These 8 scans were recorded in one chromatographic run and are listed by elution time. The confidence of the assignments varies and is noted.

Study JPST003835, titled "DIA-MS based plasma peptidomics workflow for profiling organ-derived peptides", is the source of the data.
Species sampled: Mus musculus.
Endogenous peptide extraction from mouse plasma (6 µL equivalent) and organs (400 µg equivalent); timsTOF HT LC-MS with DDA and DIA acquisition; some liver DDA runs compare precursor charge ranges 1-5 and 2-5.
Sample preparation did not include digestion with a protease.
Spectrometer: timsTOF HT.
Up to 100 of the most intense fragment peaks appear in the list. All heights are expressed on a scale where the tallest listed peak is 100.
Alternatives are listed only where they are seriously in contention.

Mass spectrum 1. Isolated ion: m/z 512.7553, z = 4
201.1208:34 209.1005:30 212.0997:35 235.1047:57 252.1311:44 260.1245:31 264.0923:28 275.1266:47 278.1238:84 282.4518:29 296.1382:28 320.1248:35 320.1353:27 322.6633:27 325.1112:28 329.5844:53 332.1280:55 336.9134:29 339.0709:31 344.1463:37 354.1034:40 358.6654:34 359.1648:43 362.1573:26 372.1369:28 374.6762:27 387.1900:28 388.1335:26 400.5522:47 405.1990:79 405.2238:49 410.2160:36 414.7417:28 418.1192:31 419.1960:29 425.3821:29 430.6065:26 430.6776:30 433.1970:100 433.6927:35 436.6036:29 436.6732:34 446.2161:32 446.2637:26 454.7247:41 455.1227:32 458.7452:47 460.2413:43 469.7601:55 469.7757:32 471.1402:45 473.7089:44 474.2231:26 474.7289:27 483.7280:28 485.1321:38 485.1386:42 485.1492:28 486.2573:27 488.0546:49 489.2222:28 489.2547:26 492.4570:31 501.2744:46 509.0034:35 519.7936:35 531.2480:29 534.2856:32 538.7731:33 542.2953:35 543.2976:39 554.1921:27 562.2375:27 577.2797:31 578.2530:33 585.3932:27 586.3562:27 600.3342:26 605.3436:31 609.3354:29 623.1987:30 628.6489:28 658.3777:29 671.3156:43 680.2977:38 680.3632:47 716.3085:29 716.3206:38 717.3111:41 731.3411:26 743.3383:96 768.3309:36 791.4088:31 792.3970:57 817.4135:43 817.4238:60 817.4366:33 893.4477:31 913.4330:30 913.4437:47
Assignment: ASHHPADFTPAVHASLDKF
Assignment confidence: probable
Precursor mass error: +0.4 ppm
Identified fragments: b4+ (433.1970); b3-H2O+ (278.1238); a4+ (405.1990); y7+ (817.4238); y8++ (458.7452); y6+ (680.3632); b9-H2O++ (473.7089); b7++ (358.6654); y10-NH3++ (534.2856); b7+ (716.3085); b10++ (531.2480); y5+ (609.3354); b3+ (296.1382)

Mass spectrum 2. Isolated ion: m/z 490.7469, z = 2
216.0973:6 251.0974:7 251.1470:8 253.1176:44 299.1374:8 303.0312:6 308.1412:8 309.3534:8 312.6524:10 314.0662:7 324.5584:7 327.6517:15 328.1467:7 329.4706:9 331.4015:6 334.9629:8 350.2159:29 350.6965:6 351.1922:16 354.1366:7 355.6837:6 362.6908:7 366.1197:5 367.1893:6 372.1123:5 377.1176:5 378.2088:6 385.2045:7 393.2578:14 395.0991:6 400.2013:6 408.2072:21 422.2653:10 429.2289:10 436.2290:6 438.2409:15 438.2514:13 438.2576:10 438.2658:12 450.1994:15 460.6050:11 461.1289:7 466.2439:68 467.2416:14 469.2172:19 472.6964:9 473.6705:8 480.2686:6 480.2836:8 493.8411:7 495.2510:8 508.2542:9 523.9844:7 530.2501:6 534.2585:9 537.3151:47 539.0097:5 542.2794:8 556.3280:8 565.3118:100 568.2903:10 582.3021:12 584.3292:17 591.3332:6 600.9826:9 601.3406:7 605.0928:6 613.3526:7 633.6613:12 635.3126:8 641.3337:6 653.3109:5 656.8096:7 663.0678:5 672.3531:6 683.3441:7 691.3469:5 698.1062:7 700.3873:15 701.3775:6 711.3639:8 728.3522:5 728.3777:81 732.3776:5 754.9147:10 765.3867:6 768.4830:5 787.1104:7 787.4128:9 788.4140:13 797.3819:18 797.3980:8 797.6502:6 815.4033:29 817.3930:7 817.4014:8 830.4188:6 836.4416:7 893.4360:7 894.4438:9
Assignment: SGALHVYSF
Assignment confidence: confident
Precursor mass error: +3.0 ppm
Identified fragments: b6+ (565.3118); b7+ (728.3777); b5+ (466.2439); a6+ (537.3151); y2+ (253.1176); b8+ (815.4033); internal-LHV (350.2159); b8++ (408.2072); a8+ (787.4128); b8-H2O+ (797.3980); y8+ (893.4360); y7+ (836.4416); b7-H2O++ (355.6837); y6+ (765.3867); b3+ (216.0973); internal-HVY (400.2013)

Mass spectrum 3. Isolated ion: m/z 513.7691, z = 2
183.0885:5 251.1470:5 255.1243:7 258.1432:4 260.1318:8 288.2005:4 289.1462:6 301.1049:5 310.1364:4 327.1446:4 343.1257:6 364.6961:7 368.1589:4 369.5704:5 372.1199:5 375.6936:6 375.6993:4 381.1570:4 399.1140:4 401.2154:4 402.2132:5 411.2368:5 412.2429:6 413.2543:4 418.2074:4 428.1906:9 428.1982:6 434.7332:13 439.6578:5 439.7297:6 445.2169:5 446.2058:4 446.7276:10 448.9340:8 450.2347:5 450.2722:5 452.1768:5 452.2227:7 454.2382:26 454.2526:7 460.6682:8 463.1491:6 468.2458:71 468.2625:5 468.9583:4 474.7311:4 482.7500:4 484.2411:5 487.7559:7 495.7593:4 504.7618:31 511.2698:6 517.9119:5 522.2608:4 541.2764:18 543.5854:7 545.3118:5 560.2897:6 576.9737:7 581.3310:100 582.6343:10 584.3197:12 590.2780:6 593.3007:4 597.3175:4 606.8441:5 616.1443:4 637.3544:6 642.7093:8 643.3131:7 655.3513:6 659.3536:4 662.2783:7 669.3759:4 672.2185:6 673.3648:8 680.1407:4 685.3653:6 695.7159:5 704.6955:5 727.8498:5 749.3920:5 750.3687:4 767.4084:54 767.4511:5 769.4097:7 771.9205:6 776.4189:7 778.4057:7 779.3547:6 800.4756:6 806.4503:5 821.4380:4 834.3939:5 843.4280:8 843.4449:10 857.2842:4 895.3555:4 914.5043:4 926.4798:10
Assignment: TGTWLKSSF
Assignment confidence: confident
Precursor mass error: +5.3 ppm
Identified fragments: y5+ (581.3310); y4+ (468.2458); y6+ (767.4084); precursor-H2O++ (504.7618); y8-H2O++ (454.2382); b5-H2O+ (541.2764); y7++ (434.7332); b4-H2O+ (428.1906); b8-H2O+ (843.4280); y6-NH3++ (375.6936); y4-H2O+ (450.2347); y6-H2O+ (749.3920); a4+ (418.2074); b4+ (446.2058); b6-H2O+ (669.3759)

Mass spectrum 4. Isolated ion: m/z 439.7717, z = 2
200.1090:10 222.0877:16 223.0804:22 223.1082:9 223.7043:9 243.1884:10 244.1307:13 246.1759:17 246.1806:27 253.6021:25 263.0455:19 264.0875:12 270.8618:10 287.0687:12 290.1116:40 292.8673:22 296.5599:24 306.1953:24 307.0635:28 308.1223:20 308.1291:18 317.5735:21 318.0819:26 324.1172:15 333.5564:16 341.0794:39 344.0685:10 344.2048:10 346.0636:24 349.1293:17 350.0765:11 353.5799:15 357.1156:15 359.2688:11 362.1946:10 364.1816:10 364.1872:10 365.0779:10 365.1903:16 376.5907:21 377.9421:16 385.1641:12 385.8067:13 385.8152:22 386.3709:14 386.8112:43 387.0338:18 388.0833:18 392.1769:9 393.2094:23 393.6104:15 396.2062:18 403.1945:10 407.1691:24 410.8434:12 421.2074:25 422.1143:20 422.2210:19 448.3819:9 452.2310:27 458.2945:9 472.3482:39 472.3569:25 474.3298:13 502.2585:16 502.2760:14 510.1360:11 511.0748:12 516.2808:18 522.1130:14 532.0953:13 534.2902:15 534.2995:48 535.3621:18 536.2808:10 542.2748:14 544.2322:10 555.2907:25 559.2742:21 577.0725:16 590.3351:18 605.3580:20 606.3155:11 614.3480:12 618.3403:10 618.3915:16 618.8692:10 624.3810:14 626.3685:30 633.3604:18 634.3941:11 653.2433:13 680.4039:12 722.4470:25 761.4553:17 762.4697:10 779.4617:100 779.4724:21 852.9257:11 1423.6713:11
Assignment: VGSYILKV
Assignment confidence: possible
Other contenders: DKYILKV (possible)
More than one peptide fits the precursor and some of the fragments.
Identified fragments (top candidate): y7+ (779.4617); y4+ (472.3482); y2+ (246.1806); y6+ (722.4470); b6+ (633.3604); b7+ (761.4553); y5-NH3+ (618.3915); b5-H2O+ (502.2585); b3+ (244.1307); y3+ (359.2688)

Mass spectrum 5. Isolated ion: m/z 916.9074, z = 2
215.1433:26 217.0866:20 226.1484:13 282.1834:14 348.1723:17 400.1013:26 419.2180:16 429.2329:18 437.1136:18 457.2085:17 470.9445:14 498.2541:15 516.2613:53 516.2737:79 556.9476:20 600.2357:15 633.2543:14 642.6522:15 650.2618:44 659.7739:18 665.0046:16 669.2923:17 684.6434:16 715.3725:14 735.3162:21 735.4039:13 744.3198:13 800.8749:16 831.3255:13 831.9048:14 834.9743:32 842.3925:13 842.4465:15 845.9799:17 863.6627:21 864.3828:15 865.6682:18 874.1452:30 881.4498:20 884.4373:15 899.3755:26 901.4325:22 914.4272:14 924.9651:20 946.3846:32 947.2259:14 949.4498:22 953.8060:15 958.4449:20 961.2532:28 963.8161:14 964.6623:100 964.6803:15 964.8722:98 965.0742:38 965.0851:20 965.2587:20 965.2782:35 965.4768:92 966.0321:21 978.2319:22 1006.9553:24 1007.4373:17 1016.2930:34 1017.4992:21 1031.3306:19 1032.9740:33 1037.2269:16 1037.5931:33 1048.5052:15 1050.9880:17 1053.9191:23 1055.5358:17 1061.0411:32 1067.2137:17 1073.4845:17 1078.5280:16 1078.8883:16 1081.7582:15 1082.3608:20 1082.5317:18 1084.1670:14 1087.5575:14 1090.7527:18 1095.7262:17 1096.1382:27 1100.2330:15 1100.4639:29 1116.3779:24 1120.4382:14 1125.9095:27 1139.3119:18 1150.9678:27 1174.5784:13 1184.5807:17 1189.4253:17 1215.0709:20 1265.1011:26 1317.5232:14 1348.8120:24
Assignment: FWDSNPEDQPTPAIES
Assignment confidence: probable
Precursor mass error: +5.5 ppm
Identified fragments: y5+ (516.2613); y3+ (348.1723); y5-H2O+ (498.2541); b11+ (1317.5232)

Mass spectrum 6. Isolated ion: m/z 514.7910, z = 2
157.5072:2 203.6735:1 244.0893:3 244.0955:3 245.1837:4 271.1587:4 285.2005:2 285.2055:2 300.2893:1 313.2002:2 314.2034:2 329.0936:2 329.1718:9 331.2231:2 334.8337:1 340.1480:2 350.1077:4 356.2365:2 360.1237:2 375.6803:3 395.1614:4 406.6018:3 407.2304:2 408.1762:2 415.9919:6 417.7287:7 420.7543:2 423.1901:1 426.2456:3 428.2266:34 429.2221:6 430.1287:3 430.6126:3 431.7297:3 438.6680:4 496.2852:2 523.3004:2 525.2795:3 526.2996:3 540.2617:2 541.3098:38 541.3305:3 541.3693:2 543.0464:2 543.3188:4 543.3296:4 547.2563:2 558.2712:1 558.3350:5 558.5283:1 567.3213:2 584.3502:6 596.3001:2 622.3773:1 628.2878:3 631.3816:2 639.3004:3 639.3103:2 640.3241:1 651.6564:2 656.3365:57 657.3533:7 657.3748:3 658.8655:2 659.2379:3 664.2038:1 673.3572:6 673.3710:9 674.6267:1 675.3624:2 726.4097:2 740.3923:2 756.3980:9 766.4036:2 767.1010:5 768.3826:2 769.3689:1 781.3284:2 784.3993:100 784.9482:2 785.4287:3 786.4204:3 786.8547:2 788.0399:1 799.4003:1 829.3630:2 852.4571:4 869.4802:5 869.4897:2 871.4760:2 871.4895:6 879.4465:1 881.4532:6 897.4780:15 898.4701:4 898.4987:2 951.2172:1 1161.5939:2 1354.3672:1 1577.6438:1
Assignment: RGVDLDQLL
Assignment confidence: confident
Precursor mass error: +1.2 ppm
Identified fragments: b7+ (784.3993); b6+ (656.3365); b5+ (541.3098); b4+ (428.2266); b8+ (897.4780); a7+ (756.3980); b5++ (271.1587); y2+ (245.1837); internal-DQ (244.0955); b5-H2O+ (523.3004); a8+ (869.4897); b3+ (313.2002); a3+ (285.2055); b6-NH3+ (639.3103)

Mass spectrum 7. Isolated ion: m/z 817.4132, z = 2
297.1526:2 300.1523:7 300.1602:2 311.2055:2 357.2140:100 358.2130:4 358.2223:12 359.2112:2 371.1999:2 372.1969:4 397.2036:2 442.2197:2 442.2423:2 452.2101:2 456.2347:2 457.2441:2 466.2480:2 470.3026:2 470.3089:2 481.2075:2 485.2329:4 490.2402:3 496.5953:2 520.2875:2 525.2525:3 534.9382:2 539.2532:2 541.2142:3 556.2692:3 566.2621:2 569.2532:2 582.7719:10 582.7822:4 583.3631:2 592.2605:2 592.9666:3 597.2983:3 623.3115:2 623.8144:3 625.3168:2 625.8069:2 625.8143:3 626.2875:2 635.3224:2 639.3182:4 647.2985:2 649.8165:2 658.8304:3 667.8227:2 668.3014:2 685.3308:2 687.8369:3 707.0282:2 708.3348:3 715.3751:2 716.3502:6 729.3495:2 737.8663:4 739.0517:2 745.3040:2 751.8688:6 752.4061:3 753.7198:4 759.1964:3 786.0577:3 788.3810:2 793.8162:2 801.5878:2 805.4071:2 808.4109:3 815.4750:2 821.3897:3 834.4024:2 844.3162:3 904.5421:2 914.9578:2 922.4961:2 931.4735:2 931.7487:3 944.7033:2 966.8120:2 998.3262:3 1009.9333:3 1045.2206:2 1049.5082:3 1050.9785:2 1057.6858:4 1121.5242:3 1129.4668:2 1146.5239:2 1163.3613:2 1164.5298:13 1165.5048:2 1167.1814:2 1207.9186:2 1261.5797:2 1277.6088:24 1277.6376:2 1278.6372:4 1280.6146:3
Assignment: DALANAAGHLDDLPGAL
Assignment confidence: confident
Precursor mass error: +0.7 ppm
Identified fragments: y4+ (357.2140); b13+ (1277.6088); b12+ (1164.5298); b12++ (582.7719); b3+ (300.1523); b15++ (716.3502); b16++ (751.8688); b13++ (639.3182); b5+ (485.2329); b11+ (1049.5082); precursor-H2O++ (808.4109); b9+ (821.3897); y13-NH3++ (623.8144); b14++ (687.8369); b11++ (525.2525); y14-H2O++ (658.8304); b6+ (556.2692); b12-H2O+ (1146.5239); y13-H2O++ (623.3115); y15-H2O++ (715.3751); a5+ (457.2441); y5+ (470.3026); internal-HLDD (481.2075); b6-NH3+ (539.2532); b4+ (371.1999)

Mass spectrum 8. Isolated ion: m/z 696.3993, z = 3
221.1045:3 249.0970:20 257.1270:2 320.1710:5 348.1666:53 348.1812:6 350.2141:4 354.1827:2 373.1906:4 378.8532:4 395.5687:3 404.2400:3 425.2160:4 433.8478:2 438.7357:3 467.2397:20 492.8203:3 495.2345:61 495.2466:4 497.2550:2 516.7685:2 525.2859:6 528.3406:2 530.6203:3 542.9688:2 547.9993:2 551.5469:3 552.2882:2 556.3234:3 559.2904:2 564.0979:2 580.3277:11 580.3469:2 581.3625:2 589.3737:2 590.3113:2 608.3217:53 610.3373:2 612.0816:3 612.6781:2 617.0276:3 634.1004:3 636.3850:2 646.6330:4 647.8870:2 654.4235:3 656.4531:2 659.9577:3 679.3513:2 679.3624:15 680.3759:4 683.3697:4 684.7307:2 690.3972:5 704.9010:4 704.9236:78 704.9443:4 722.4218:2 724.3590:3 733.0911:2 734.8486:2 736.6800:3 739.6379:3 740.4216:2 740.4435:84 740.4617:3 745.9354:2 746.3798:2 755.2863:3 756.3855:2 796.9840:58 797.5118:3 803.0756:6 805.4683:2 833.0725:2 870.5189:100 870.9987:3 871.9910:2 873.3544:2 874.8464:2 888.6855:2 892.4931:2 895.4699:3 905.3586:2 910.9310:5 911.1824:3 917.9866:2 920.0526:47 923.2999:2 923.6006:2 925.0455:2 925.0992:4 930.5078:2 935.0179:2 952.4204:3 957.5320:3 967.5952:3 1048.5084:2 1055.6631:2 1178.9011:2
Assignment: [Gln->pyro-Glu]-QHVFLAPQQALSLLQRVR
Assignment confidence: probable
Precursor mass error: -1.9 ppm
Identified fragments: y15++ (870.5189); y13++ (740.4435); y12++ (704.9236); b4+ (495.2345); y14++ (796.9840); b3+ (348.1666); b5+ (608.3217); y16++ (920.0526); a4+ (467.2397); b2+ (249.0970); a5+ (580.3277); precursor-H2O+++ (690.3972); a3+ (320.1710); internal-APQQ (425.2160); y8-NH3+ (967.5952); a2+ (221.1045); y8++ (492.8203); y11-NH3++ (647.8870); y9++ (528.3406); b5-H2O+ (590.3113); b9++ (516.7685); y9+ (1055.6631); internal-QQ (257.1270); b10++ (552.2882); b6+ (679.3513)